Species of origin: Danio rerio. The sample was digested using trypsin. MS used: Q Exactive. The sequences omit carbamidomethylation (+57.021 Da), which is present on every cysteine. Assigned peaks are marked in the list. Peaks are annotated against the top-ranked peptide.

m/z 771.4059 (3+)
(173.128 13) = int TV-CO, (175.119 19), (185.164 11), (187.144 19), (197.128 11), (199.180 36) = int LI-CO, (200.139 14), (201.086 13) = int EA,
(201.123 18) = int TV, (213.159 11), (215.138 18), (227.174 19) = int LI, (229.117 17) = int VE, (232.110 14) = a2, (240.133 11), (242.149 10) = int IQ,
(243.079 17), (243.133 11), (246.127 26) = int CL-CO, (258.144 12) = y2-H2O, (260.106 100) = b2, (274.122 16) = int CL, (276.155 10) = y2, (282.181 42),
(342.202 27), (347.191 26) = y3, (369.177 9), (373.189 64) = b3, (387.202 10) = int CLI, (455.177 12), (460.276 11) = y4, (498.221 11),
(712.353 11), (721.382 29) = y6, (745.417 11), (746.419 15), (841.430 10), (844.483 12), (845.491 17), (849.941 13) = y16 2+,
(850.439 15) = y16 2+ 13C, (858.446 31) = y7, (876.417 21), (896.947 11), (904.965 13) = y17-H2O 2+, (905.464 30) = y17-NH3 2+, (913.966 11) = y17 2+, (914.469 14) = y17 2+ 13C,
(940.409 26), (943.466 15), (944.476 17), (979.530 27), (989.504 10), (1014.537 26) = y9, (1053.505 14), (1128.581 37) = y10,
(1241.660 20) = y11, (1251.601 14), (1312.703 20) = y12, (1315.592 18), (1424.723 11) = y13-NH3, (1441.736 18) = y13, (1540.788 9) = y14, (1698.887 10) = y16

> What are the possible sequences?
  VCLIQGTVEALNGVHNFIAEK, near certain, 99%

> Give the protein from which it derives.
NOVA alternative-splicing regulator 1 (nova1, Q1LYC7), residues 106 to 126.

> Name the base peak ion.
m/z 260.106 is labelled b2, which refers to the first 2 residues (VC), charge 1+.